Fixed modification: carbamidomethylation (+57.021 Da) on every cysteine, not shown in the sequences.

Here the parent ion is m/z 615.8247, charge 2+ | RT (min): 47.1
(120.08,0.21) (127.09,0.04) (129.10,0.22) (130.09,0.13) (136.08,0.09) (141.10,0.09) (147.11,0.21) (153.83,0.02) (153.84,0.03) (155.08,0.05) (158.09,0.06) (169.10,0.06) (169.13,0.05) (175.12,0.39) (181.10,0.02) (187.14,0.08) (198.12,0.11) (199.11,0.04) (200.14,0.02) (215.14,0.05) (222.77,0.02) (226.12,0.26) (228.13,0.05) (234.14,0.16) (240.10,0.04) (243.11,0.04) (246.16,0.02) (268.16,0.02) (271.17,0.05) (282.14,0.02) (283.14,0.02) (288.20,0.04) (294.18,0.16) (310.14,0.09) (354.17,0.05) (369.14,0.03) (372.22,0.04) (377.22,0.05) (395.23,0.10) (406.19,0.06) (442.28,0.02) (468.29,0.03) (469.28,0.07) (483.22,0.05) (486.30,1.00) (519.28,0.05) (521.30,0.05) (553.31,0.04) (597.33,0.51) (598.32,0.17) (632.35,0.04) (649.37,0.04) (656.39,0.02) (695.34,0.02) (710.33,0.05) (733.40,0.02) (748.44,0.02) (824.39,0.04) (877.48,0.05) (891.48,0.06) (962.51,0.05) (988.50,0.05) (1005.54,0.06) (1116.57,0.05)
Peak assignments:
  120.08 imm F
  129.10 y1-H2O
  130.09 y1-NH3
  147.11 y1
  198.12 a2
  226.12 b2
  294.18 y2
  354.17 b3
  483.22 b4
  521.30 y4
  632.35 y5-NH3
  649.37 y5
  748.44 y6
  824.39 b7
  877.48 y7
  988.50 y8-NH3
  1005.54 y8
  1116.57 y9-NH3
Peptide matches:
1. PQQEVQNIFK 99%
Formula: C55H87N15O17; Calculated monoisotopic mass: 1229.6404 Da; Mass error: -4.5 ppm; Bonds covered: 8 of 9; Taxon: Mus musculus; Precursor neutral mass: 1229.635 Da; Termini: one end was not made by the enzyme; Residues the ladder does not order: P1-Q2

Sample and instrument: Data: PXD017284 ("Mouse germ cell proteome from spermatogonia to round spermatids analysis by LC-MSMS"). Sample from Mus musculus. Sample details: material: male germ cells; fraction: fraction 3. Protein cleavage by trypsin. Tandem mass spectra were obtained on Q Exactive HF by means of HCD fragmentation.